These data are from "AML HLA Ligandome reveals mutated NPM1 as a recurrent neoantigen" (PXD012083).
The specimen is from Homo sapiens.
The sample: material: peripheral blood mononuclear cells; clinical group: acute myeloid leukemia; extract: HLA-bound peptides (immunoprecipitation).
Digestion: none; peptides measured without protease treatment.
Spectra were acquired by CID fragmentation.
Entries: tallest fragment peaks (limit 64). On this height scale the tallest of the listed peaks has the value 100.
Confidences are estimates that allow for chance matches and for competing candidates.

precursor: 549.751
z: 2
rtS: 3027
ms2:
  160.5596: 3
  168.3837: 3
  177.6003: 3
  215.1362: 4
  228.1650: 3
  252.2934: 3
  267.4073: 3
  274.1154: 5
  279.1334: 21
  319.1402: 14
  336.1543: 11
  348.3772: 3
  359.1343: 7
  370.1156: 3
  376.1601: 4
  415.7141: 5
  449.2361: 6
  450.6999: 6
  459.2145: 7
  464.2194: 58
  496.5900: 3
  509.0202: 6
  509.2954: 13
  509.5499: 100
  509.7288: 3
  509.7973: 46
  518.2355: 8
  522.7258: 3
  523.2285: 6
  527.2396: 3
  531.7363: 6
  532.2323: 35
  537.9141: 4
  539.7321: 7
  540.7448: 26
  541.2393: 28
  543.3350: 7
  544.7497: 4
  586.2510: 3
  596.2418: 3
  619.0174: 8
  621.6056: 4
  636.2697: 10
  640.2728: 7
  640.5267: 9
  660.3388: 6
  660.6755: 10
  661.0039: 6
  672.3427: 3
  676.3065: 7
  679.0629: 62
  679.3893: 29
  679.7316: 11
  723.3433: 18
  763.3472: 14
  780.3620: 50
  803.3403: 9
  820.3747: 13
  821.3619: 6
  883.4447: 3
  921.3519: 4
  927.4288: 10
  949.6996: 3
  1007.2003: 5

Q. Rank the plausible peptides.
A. GNFGGRSSGPY (high)

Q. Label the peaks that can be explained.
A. 279.13 y2, 319.14 b3, 336.15 y3, 359.13 b4-NH3, 376.16 b4, 450.70 b10-NH3++, 459.21 b10++, 464.22 y9++, 540.74 precursor-H2O++, 541.24 precursor-NH3++, 676.31 b7, 723.34 y7, 763.35 b8, 780.36 y8, 803.34 b9-NH3, 820.37 b9, 927.43 y9

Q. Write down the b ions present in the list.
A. b3, b4, b7, b8, b9 and b10.

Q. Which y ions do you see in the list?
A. y2, y3, y7, y8 and y9.

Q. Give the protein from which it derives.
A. Heterogeneous nuclear ribonucleoprotein A1 (HNRNPA1, P09651), residues 331 to 341; it is shared, with other genes numbering 1.